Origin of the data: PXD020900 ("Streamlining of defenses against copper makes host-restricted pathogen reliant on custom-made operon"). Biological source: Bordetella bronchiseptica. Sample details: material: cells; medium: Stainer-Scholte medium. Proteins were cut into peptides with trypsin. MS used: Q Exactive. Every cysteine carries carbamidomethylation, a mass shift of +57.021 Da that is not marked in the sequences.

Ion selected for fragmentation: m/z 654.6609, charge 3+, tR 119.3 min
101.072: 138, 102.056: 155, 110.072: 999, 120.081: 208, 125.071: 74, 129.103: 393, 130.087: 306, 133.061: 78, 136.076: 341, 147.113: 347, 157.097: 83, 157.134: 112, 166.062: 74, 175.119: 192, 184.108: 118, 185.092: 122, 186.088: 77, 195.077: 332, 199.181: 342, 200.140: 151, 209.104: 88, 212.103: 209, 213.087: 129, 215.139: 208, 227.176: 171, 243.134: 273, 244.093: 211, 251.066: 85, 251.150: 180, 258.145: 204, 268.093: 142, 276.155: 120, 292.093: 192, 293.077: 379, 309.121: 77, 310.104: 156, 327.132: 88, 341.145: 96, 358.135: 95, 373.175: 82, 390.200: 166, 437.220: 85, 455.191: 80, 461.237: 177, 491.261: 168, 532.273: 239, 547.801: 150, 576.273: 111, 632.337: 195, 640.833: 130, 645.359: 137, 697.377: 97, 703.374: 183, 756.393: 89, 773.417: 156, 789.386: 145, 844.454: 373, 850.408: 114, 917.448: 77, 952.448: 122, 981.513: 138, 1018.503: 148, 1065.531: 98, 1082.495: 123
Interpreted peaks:
* 110.072 = immonium H
* 129.103 = y1-H2O
* 844.454 = y8
* 147.113 = y1
* 195.077 = b2-NH3
* 130.087 = y1-NH3
* 532.273 = y5
* 244.093 = internal-DQ
* 212.103 = b2
* 258.145 = y2-H2O
* 251.150 = internal-LH
* 461.237 = y4
* 491.261 = y9++
* 390.200 = y3
* 773.417 = y7
* 310.104 = b3-NH3
* 102.056 = immonium E
* 547.801 = y10++
* 981.513 = y9
* 101.072 = immonium Q
* 645.359 = y6
* 640.833 = y12++
* 213.087 = internal-PD
* 185.092 = internal-PD-CO
* 276.155 = y2
* 184.108 = a2
* 697.377 = y13++
* 341.145 = internal-PDQ
* 358.135 = internal-DQN
* 756.393 = y7-NH3
* 327.132 = b3
* 209.104 = internal-HA
* 373.175 = y3-NH3
* 455.191 = b4
* 186.088 = internal-AN
* 309.121 = b3-H2O
Ranked matches: {"NPDQNIADLHAQIAANEK": 0.99}
Modified residues: none; Elemental formula: C82H132N26O30; Calculated mass: 1960.9603 Da; Precursor error: +0.3 ppm; Matched intensity: 60%; Bond coverage: 15 of 17; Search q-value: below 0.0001; Order not shown by the fragments: N1-P2, A7-D8
Likely also present: IELYNVTNGER [z=2] - y1 175.119, b2 243.134, y5 576.273, y7 789.386, y8 952.448, y9 1065.531